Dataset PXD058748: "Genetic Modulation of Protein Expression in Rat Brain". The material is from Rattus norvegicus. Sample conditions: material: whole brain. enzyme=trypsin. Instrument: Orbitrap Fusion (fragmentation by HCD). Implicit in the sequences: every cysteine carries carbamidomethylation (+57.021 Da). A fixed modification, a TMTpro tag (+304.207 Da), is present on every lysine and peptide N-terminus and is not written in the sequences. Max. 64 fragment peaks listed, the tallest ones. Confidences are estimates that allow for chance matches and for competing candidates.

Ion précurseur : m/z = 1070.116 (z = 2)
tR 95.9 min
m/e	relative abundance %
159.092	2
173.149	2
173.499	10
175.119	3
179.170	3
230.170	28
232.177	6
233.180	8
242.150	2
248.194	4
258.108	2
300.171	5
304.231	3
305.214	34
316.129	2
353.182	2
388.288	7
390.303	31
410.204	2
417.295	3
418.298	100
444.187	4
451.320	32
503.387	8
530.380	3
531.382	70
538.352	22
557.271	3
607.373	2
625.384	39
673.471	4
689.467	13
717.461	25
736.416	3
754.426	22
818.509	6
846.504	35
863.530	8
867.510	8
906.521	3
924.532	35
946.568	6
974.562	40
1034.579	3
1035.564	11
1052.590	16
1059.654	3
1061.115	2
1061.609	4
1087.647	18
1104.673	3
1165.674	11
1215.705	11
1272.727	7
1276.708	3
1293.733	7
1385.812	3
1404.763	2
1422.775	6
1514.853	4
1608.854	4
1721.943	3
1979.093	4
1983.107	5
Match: LLWEQLQGLESSK
Probability: 0.99
PTMs: only the fixed ones
Intensity explained: 86%
Cleavages seen: 12 of 12
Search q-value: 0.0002
Source protein: GRIP1-associated protein 1 (Gripap1, Q9JHZ4)
Taxon: Rattus norvegicus
Neutral mass: 2138.217 Da
Assigned peaks: immonium W (159.09), int. QL (242.15), int. EQ (258.11), int. LW (300.17), whole tag (305.21), int. WE (316.13), a1 (390.30), b1 (418.30), int. WEQ (444.19), y1 (451.32), a2 (503.39), b2 (531.38), y2 (538.35), int. LWEQ (557.27), y3-18 (607.37), y3 (625.38), a3 (689.47), b3 (717.46), y4-18 (736.42), y4 (754.43), a4 (818.51), b4 (846.50), y5 (867.51), y6-18 (906.52), y6 (924.53), a5 (946.57), b5 (974.56), y7-18 (1034.58), y7-17 (1035.56), y7 (1052.59), a6 (1059.65), parent-18(2+) (1061.12), parent-17(2+) (1061.61), b6 (1087.65), y8 (1165.67), b7 (1215.71), b8 (1272.73), y9-17 (1276.71), y9 (1293.73), b9 (1385.81), y10-18 (1404.76), y10 (1422.78), b10 (1514.85), y11 (1608.85), y12 (1721.94)